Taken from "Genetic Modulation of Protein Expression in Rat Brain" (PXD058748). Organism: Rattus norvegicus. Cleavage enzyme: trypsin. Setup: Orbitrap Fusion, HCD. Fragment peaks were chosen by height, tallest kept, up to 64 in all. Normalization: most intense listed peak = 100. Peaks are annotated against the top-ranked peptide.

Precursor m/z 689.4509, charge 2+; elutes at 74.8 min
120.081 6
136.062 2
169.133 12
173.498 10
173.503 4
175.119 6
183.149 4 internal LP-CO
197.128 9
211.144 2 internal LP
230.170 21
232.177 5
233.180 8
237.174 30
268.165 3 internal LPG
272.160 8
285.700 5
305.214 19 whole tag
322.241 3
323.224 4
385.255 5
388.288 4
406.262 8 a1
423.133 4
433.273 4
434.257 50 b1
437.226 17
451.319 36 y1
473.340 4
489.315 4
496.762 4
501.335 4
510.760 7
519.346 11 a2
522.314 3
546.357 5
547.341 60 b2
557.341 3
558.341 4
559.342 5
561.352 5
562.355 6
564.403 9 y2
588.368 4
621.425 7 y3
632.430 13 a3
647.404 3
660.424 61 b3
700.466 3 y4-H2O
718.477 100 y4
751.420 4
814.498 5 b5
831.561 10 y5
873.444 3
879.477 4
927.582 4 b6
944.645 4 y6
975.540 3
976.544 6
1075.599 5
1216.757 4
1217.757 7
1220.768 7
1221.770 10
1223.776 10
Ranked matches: {"(tmtpro)-ELLPGLK(tmtpro)": "uncertain", "(tmtpro)-EILPGLK(tmtpro)": "uncertain"}
Leucine and isoleucine cannot be told apart here.
Neutral mass: 1376.887 Da